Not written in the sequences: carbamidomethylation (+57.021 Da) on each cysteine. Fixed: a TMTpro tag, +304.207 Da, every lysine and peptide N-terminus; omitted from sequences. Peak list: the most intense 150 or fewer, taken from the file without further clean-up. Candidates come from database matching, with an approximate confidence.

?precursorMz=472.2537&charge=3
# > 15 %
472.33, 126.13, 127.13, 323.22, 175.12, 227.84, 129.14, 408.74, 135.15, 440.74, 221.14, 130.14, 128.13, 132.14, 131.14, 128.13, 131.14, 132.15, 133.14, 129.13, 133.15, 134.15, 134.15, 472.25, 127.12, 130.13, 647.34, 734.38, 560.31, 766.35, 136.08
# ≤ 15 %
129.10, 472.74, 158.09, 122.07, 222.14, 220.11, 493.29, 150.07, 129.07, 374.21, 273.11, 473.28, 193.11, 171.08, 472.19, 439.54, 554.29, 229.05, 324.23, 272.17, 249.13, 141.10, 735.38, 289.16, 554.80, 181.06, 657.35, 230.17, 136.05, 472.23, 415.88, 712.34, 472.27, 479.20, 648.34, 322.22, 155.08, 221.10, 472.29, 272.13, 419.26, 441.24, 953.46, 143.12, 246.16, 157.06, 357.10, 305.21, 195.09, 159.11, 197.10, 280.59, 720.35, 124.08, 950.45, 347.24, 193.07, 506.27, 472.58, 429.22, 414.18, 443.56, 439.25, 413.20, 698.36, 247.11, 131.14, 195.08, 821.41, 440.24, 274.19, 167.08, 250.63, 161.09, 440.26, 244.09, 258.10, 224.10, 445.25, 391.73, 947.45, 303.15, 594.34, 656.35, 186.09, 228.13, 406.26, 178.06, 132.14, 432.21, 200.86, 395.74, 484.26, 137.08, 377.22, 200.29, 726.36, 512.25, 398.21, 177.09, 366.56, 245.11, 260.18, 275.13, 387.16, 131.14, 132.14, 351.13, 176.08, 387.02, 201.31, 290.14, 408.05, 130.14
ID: TSTSSSSVQAR
Estimated confidence: 99%
Calculated monoisotopic mass: 1413.7384 Da
Protein's organism: Homo sapiens
Neutral mass: 1413.739 Da
Annotation:
126.13	tag reporter
127.12	tag reporter
127.13	tag reporter
128.13	tag reporter
128.13	tag reporter
129.13	tag reporter
129.14	tag reporter
130.13	tag reporter
130.14	tag reporter
130.14	tag reporter
131.14	tag reporter
131.14	tag reporter
131.14	tag reporter
131.14	tag reporter
132.14	tag reporter
132.14	tag reporter
132.14	tag reporter
132.15	tag reporter
133.14	tag reporter
133.15	tag reporter
134.15	tag reporter
134.15	tag reporter
135.15	tag reporter
158.09	y1-17
175.12	y1
246.16	y2
305.21	tag ion
374.21	y3
406.26	b1
472.25	precursor^3
493.29	b2
560.31	y5
594.34	b3
647.34	y6
648.34	y6 13C
734.38	y7
735.38	y7 13C
821.41	y8

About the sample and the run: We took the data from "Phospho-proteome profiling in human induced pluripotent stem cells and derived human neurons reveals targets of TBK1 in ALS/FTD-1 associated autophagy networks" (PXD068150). The specimen is from Homo sapiens. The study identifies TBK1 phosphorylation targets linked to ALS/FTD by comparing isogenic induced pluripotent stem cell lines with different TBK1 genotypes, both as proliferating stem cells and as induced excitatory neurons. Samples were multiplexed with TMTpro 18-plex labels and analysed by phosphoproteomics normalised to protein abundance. Sample conditions: method: TMTpro 18-plex, Orbitrap HCD MS2. Proteins were cut into peptides with trypsin. MS/MS fragmentation: HCD.